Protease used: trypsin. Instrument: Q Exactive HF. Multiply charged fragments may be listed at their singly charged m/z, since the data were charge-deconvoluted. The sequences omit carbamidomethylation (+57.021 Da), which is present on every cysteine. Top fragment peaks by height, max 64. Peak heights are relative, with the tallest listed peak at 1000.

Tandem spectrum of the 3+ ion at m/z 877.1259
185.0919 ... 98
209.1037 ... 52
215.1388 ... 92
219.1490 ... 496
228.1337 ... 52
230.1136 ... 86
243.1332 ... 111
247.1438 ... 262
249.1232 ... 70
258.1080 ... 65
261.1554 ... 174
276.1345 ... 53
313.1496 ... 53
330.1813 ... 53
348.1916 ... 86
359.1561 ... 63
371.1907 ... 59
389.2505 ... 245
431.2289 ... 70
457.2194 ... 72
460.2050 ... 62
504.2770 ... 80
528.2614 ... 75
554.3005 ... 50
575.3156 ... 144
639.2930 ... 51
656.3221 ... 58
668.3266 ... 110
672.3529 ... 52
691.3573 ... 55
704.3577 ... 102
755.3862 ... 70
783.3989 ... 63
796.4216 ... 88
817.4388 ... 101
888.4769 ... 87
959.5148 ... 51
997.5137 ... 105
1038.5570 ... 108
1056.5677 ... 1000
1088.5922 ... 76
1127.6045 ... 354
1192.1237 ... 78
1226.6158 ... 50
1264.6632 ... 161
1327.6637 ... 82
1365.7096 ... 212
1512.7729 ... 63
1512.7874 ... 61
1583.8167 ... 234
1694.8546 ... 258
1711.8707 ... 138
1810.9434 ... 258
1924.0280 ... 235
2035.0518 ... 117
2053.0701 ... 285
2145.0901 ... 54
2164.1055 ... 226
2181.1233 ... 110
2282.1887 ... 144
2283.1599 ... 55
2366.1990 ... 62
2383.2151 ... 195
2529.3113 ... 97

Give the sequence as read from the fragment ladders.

The precursor m/z of 877.1259 at charge 3+ translates to a neutral mass of 2628.356 Da.

y series, read from the C-terminus, beginning at water plus a proton (19.018):
y 261.1554: +242.1376 = a gap that fits E + L/I, or K + N (order open)
y 389.2505: +128.0951 = K
y 504.2770: +115.0265 = D
y 575.3156: +71.0386 = A
y 704.3577: +129.0421 = E
y 817.4388: +113.0811 = L/I
y 888.4769: +71.0381 = A
y 959.5148: +71.0379 = A
y 1056.5677: +97.0529 = P
y 1127.6045: +71.0368 = A
y 1512.7874: +385.1829 = a gap, left open
y 1583.8167: +71.0293 = A
y 1711.8707: +128.0540 = Q
y 1810.9434: +99.0727 = V
y 1924.0280: +113.0846 = L/I
y 2053.0701: +129.0421 = E
y 2181.1233: +128.0532 = Q
y 2282.1887: +101.0654 = T
Gap from the last y ion to MH+: 347.17 = a gap, left open

b series, read from the N-terminus, beginning at a proton (1.007):
b2 247.1438: +246.1365 = a gap that fits F + V (order open)
b3 348.1916: +101.0478 = T
b 1264.6632: +916.4716 = a gap, left open
b 1365.7096: +101.0464 = T

Across the two ladders, b 1264.6632 to the complement of y 1512.7874: 147.08 = F
Across the two ladders, b 1365.7096 to the complement of y 1127.6045: 137.06 = H

Partial sequence: <gap 246.1365>TTQELVQAFTHAPAALEADK<gap 242.1376>. I and L are not distinguished.

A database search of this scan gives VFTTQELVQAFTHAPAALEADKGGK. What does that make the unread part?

VF accounts for the 246.1365 gap (calc. 246.137).
GGK accounts for the 242.1376 gap (calc. 242.138).
Peptide mass: 2628.355 Da (calculated).

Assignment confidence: very strong, 99%
Interpreted peaks: {"1056.5677": "y(11)", "219.1490": "a(2)", "1127.6045": "y(12)", "2053.0701": "y(20)", "247.1438": "b(2)", "1810.9434": "y(18)", "1694.8546": "y(17)-NH3", "389.2505": "y(4)", "1924.0280": "y(19)", "1583.8167": "y(16)", "2164.1055": "y(21)-NH3", "1365.7096": "b(12)", "2383.2151": "y(23)", "261.1554": "y(3)", "1264.6632": "b(11)", "575.3156": "y(6)", "2282.1887": "y(22)", "1711.8707": "y(17)", "2035.0518": "y(20)-H2O", "243.1332": "int EL", "2181.1233": "y(21)", "1038.5570": "y(11)-H2O", "704.3577": "y(7)", "817.4388": "y(8)", "215.1388": "int EL-CO", "888.4769": "y(9)", "230.1136": "int TQ", "348.1916": "b(3)", "504.2770": "y(5)", "1192.1237": "y(23)²⁺", "457.2194": "int AFTH", "431.2289": "b(4)-H2O", "249.1232": "int FT", "258.1080": "int QE", "359.1561": "int TQE", "783.3989": "y(16)-H2O²⁺", "460.2050": "int TTQE", "2366.1990": "y(23)-NH3", "1512.7874": "y(15)", "371.1907": "int QEL", "330.1813": "b(3)-H2O", "209.1037": "int HA", "228.1337": "int VQ", "959.5148": "y(10)"}